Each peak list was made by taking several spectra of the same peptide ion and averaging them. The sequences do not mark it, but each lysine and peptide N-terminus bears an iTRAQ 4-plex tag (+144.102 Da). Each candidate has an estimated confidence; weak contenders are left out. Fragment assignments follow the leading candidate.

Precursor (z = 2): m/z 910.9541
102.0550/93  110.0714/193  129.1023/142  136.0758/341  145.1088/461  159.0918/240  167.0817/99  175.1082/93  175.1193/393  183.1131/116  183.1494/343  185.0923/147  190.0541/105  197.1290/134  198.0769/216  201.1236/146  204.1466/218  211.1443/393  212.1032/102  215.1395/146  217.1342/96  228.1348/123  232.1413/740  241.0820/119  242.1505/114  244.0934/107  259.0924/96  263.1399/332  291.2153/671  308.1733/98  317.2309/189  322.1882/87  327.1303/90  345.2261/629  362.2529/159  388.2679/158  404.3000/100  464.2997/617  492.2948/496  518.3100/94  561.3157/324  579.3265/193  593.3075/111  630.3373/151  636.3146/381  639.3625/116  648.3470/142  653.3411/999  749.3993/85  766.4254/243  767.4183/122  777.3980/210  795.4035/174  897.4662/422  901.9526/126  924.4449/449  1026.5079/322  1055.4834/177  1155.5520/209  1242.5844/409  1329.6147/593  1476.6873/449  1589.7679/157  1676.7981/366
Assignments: 175.1193 (y1), 322.1882 (y2), 653.3411 (y5), 766.4254 (y6), 897.4662 (y7), 1026.5079 (y8), 1155.5520 (y9), 1242.5844 (y10), 1329.6147 (y11), 1476.6873 (y12), 1589.7679 (y13), 232.1413 (b1), 345.2261 (b2), 492.2948 (b3), 579.3265 (b4), 795.4035 (b6), 924.4449 (b7), 1055.4834 (b8), 636.3146 (y5-NH3), 749.3993 (y6-NH3), 561.3157 (b4-H2O), 648.3470 (b5-H2O), 777.3980 (b6-H2O), 204.1466 (a1), 317.2309 (a2), 464.2997 (a3), 901.9526 (prec-H2O^2+), 167.0817 (int(PS-H2O)), 183.1494 (int(LP-CO)), 185.0923 (int(PS)), 211.1443 (int(LP)), 241.0820 (int(EE-H2O)), 259.0924 (int(EE)), 102.0550 (imm E), 145.1088 (intact tag), 767.4183 (y6 13C)
Candidate: SLFSSEEMLPSFFR
How sure: near certain, 99%
Other candidates: none
Mods: only the fixed ones; Chemical formula: C81[13C]3H125N18[15N]O24S; Bond coverage: 11 of 13

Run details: organism=Plasmodium falciparum. Fragment ions were generated by HCD.